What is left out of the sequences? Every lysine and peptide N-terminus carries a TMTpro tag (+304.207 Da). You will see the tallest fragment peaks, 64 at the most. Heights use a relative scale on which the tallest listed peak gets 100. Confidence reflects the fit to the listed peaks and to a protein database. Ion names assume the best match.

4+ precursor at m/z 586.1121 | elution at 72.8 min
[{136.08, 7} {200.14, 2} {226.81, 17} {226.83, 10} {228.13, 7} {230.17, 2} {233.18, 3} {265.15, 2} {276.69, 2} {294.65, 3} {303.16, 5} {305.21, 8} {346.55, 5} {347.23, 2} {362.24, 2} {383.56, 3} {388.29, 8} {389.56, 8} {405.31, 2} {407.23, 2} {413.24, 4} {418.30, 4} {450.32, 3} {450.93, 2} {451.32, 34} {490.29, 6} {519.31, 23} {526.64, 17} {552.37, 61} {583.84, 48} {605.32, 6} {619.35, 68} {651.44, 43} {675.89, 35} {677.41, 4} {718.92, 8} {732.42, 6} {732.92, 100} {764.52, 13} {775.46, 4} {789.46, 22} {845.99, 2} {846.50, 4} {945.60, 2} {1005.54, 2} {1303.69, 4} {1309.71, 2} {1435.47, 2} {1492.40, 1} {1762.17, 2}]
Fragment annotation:
732.92	b8++
619.35	b6++
552.37	y2
583.84	b5++
651.44	y3
675.89	b7++
451.32	y1
519.31	b4++
789.46	b9++
764.52	y4
305.21	cleaved tag
228.13	int. LN
490.29	b2
605.32	b3
846.50	b10++ iso1
362.24	b1
845.99	b10++
276.69	y2++
200.14	int. LN-CO
Rank 1: GQDKEALNILVTK
Reliability: near certain, 99%
Mods: only the fixed ones | Elemental formula: C86[13C]21H184N20[15N]6O30 | Monoisotopic mass: 2340.4198 Da | Mass error: -0.2 ppm | Bonds covered: 12 of 12 | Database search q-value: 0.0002 | From protein: Putative methyl accepting chemotaxis protein (Bd1340, Q6MNB9) | Protein positions: 137-149 | Organism: Bdellovibrio bacteriovorus | Precursor neutral mass: 2340.419 Da | Order taken from the database: none

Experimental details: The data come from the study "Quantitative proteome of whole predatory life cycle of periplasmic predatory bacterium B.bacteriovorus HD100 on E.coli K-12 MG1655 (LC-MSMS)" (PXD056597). Sampled organism(s): Bdellovibrio bacteriovorus HD100. The sample: strain: HD100 and K-12 MG1655; material: cell pellet; genotype: wild type; medium: Ca/HEPES buffer. Enzyme used for proteolysis: trypsin. The spectra were recorded on Orbitrap Fusion Lumos.